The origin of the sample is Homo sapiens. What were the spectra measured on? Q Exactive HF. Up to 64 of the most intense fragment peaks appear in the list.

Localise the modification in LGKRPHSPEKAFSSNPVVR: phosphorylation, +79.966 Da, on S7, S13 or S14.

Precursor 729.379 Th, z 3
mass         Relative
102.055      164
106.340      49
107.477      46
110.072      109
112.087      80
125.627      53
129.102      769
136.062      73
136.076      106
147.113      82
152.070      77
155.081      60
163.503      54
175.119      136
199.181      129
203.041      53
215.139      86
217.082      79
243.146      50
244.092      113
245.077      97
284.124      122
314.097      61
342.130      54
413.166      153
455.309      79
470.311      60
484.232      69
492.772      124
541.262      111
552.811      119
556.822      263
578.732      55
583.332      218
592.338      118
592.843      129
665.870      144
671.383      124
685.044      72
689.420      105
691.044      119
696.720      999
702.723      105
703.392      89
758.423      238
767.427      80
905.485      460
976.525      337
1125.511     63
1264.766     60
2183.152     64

The assignment to S7 agrees with y(10)²⁺ at 552.811, y(8) at 905.485 and y(9) at 976.525, while the assignment to S13 does not. S7, not S14, is consistent with y(6) at 671.383, y(8) at 905.485 and y(9) at 976.525. The location is S7: LGKRPHS[Phospho]PEKAFSSNPVVR.

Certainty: high, 99%
Peaks accounted for:
  175.119 y(1)
  470.311 y(4)
  671.383 y(6)
  758.423 y(7)
  905.485 y(8)
  976.525 y(9)
  552.811 y(10)²⁺
  665.870 y(12)²⁺
  455.309 b(4)
  689.420 b(6)
  492.772 b(9)-H3PO4²⁺
  556.822 b(10)-H3PO4²⁺
  592.338 b(11)-H3PO4²⁺
  696.720 precursor-H3PO4³⁺
  102.055 Imm-E
  110.072 Imm-H
  112.087 Imm-R-NH3
  592.843 b(11)-H3PO4²⁺ iso1